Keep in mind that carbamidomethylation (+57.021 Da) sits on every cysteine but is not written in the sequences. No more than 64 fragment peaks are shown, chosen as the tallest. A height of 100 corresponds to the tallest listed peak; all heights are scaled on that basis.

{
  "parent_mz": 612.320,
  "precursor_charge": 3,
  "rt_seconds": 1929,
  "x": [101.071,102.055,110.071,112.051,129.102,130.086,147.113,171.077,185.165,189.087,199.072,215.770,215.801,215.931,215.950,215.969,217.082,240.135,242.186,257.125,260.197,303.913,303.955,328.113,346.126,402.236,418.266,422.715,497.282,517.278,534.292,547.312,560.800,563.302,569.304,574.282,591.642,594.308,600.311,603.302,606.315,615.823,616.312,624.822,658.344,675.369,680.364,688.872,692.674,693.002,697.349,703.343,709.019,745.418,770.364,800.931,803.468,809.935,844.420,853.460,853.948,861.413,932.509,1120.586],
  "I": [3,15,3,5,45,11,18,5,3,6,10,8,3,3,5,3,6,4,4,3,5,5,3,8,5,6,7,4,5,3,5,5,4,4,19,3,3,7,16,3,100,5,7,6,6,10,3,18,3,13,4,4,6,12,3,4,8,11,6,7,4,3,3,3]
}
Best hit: ESELKQSTEKQEGTLK
Confidence: secure
Other contenders: none found
Mods: none | Calculated monoisotopic mass: 1833.9320 Da | Share of listed intensity explained: 74% | Protein: A-kinase anchor protein 12 (Akap12, Q9WTQ5) | Position in protein: 215-230 | Observed mass: 1833.938 Da
Peak annotations: 147.113: y1, 260.197: y2, 418.266: y4, 547.312: y5, 675.369: y6, 803.468: y7, 402.236: y7++, 932.509: y8, 517.278: y9++, 1120.586: y10, 560.800: y10++, 624.822: y11++, 688.872: y12++, 745.418: y13++, 497.282: y13+++, 809.935: y14++, 853.460: y15++, 217.082: b2, 346.126: b3, 129.102: y1-H2O, 130.086: y1-NH3, 242.186: y2-H2O, 658.344: y6-NH3, 615.823: y11-H2O++, 616.312: y11-NH3++, 680.364: y12-NH3++, 800.931: y14-H2O++, 199.072: b2-H2O, 328.113: b3-H2O, 569.304: b5-H2O, 697.349: b6-H2O, 102.055: a1, 189.087: a2, 606.315: p-H2O+++, 101.071: imm(Q)

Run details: This one is from Mus musculus. The sample: genotype: wild type; health: healthy. Proteins were cut into peptides with trypsin. Fragmentation by HCD; spectra measured on Q Exactive HF-X.